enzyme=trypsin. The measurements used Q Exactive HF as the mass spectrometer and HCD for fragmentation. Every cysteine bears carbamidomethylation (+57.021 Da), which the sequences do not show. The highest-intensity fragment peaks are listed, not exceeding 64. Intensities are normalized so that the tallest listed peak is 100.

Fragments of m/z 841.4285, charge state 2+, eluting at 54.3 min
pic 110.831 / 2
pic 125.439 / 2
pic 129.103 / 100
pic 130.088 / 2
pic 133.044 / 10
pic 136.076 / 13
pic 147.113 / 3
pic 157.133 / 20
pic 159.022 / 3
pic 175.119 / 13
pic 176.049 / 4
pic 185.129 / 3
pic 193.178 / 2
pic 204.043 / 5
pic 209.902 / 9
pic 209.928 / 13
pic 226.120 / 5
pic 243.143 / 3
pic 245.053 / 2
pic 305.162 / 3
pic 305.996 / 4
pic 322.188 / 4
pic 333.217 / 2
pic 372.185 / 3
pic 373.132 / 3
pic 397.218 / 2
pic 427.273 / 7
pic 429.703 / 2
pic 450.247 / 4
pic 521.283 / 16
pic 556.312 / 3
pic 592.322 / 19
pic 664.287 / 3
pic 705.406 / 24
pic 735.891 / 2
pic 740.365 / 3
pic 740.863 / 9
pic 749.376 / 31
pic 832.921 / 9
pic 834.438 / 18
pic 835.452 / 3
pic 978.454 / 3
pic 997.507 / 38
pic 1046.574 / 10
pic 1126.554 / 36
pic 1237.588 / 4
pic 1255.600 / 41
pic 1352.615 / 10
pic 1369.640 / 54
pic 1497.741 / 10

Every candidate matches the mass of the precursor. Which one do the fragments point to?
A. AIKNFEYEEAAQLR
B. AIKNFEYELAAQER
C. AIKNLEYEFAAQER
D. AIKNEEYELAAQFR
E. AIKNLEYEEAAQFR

Best fit: D
Looking at matched b and y ions, we get 7 for A, 7 for B, 7 for C, 14 for D and 11 for E.

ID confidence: 0.99
Peak assignments:
- 136.076: immonium Y
- 157.133: a2
- 175.119: y1
- 185.129: b2
- 305.162: y2-17
- 322.188: y2
- 450.247: y3
- 521.283: y4
- 556.312: b5
- 592.322: y5
- 705.406: y6
- 740.365: y12-18^2
- 740.863: y12-17^2
- 749.376: y12^2
- 832.921: parent-17^2
- 997.507: y8
- 1126.554: y9
- 1237.588: y10-18
- 1255.600: y10
- 1352.615: y11-17
- 1369.640: y11
- 1497.741: y12